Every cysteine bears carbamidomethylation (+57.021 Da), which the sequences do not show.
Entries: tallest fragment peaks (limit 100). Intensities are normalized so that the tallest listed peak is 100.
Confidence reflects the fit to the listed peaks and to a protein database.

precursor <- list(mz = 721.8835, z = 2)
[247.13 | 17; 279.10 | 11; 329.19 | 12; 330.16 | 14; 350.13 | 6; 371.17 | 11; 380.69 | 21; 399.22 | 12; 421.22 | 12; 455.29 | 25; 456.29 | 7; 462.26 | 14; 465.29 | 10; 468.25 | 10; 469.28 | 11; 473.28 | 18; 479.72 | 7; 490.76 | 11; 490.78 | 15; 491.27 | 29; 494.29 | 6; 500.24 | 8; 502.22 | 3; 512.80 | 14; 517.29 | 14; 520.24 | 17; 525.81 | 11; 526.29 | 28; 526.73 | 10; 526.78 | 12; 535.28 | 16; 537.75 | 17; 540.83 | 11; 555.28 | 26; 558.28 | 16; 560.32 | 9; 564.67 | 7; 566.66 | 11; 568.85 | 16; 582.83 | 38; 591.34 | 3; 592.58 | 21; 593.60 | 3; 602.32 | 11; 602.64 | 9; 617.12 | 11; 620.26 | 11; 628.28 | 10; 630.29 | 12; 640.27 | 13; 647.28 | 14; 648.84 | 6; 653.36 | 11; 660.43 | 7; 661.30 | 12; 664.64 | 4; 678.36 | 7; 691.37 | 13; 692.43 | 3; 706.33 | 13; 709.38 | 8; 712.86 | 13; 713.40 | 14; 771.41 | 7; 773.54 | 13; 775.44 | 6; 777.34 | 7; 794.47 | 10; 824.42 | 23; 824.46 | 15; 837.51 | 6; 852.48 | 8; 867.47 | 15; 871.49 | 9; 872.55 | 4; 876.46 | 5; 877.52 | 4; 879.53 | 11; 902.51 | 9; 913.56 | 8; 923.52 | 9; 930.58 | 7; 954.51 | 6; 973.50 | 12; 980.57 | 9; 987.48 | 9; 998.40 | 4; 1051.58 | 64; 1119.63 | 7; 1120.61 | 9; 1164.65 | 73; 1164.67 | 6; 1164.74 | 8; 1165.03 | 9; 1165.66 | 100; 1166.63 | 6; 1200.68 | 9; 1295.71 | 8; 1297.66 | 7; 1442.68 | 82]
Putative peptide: KVLDPIADAGALME
Estimated confidence: 99%
Lower-ranked matches: -
Mods: none; Formula: C63H107N15O21S; Precursor error: +2.6 ppm; Explained intensity: 18%; Species: Caulobacter vibrioides; Specificity: one end was not made by the enzyme; Stretches of unproven order: K1-D4, P5-I6, A7-D8
Interpreted peaks:
279.10 y2
456.29 b4
462.26 b9^2
490.78 b10^2
517.29 b11-H2O^2
520.24 y5
526.29 b11^2
582.83 b12^2
777.34 y8
852.48 b8
923.52 b9
987.48 y10
1051.58 b11
1164.67 b12
1295.71 b13

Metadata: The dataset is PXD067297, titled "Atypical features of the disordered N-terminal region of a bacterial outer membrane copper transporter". Source organism: Caulobacter vibrioides NA1000. Sample details: strain: NA1000; medium: PYE. For digestion, trypsin was used. Run on timsTOF Pro.